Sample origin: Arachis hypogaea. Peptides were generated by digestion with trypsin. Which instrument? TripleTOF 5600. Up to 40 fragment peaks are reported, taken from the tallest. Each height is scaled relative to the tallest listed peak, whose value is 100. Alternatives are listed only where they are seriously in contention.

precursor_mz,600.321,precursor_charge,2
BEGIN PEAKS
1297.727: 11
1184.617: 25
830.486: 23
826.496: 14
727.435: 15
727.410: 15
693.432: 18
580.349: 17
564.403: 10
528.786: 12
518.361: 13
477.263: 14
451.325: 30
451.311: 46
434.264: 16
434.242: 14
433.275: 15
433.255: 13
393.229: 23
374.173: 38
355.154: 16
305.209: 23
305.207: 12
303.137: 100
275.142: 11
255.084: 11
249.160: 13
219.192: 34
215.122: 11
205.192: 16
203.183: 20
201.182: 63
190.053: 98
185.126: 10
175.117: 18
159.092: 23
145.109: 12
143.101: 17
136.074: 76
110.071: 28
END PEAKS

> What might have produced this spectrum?
(ac)-M(ox)LAVFEK(itraq8)
How sure: secure

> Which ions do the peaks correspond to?
190.05 b1, 275.14 a2, 303.14 b2, 374.17 b3, 826.50 y4

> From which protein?
Stem-specific protein (Ahy_B09g100169, A0A444XX06), residues 1 to 7.